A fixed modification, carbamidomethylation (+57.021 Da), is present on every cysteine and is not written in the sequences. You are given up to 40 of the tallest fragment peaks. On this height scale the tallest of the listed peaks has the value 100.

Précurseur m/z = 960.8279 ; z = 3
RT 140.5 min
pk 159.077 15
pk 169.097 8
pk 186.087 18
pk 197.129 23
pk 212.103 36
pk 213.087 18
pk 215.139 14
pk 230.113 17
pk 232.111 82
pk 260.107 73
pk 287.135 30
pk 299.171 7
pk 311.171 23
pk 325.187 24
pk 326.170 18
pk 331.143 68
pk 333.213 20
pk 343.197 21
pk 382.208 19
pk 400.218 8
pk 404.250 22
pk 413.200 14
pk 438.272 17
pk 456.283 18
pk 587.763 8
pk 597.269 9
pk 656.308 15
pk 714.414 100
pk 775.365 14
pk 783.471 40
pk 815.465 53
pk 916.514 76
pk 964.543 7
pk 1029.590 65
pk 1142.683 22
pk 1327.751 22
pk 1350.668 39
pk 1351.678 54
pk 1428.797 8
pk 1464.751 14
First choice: CVAPDLSSFQSFLTGQLLTTPNVASVK
Posterior probability: 90%
Alternative assignments: n/a
Mods: only the fixed ones; Elemental formula: C128H206N32O41S; Explained intensity: 77%; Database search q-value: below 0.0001; Organism: Ruegeria pomeroyi; Order taken from the database: C1-V2, P4-L6, S7-L13, G15-Q16, P21-V23, S25-K27
Peak labels:
int(TG): 159.077
int(AP): 169.097
int(GQ): 186.087
int(LT-18): 197.129
int(PN): 212.103
int(PD): 213.087
int(LT): 215.139
a_2: 232.111
b_2: 260.107
int(TGQ): 287.135
int(GQL): 299.171
int(PNV): 311.171
int(PDL): 326.170
b_3: 331.143
y_3: 333.213
int(PNVA): 382.208
int(LTGQ): 400.218
y_4: 404.250
int(PDLS): 413.200
int(QLLT): 456.283
b_6: 656.308
y_7: 714.414
y_8: 815.465
y_9: 916.514
y_10: 1029.590
y_11: 1142.683
y_13: 1327.751
y_14: 1428.797

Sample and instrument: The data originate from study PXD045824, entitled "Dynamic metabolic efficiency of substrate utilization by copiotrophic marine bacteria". Species in the dataset: Alteromonas macleodii and Ruegeria pomeroyi DSS-3. Conditions of this sample: strain: DSS-3; material: cells; medium: acetate. Digestion protease: trypsin. The data come from Orbitrap Fusion.